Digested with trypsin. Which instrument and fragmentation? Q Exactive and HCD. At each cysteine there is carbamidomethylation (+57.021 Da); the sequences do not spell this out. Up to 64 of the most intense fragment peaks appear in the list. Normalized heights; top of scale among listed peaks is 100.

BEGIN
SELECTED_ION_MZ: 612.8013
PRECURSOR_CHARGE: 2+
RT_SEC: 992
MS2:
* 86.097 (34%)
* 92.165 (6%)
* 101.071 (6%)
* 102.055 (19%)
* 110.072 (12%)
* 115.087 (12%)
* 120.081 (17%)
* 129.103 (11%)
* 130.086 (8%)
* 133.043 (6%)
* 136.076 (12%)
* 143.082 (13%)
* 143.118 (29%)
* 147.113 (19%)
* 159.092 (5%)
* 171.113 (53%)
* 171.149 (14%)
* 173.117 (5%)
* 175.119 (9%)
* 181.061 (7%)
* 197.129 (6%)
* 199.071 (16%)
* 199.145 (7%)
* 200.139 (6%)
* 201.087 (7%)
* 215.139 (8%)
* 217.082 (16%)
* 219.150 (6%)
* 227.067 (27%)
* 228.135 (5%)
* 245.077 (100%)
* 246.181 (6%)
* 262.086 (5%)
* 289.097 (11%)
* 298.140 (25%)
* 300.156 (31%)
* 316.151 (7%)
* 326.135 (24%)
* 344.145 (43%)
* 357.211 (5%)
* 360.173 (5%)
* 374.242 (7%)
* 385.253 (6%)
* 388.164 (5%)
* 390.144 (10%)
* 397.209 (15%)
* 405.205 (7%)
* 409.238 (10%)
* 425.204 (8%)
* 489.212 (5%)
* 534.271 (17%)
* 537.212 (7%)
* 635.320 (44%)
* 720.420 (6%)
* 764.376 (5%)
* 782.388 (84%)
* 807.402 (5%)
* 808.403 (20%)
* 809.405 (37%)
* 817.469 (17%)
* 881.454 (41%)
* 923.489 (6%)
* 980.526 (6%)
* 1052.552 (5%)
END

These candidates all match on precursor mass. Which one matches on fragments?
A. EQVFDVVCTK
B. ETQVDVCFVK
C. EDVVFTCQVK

Selected: C, EDVVFTCQVK. Ion types: b and y; matched: 1 for A, 2 for B and 10 for C.

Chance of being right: 99%
Fragment assignments:
101.071: immonium Q
102.055: a1
120.081: immonium F
129.103: y1-H2O
130.086: y1-NH3
133.043: immonium C(cam)
147.113: y1
171.149: internal VV-CO
199.145: internal VV
200.139: internal QV-CO
217.082: a2
227.067: b2-H2O
228.135: internal QV
245.077: b2
246.181: y2
262.086: internal TC
289.097: internal CQ
316.151: a3
326.135: b3-H2O
344.145: b3
357.211: y3-NH3
374.242: y3
388.164: internal CQV
390.144: internal TCQ
425.204: b4-H2O
489.212: internal TCQV
534.271: y4
537.212: internal FTCQ
635.320: y5
764.376: y6-H2O
782.388: y6
881.454: y7
980.526: y8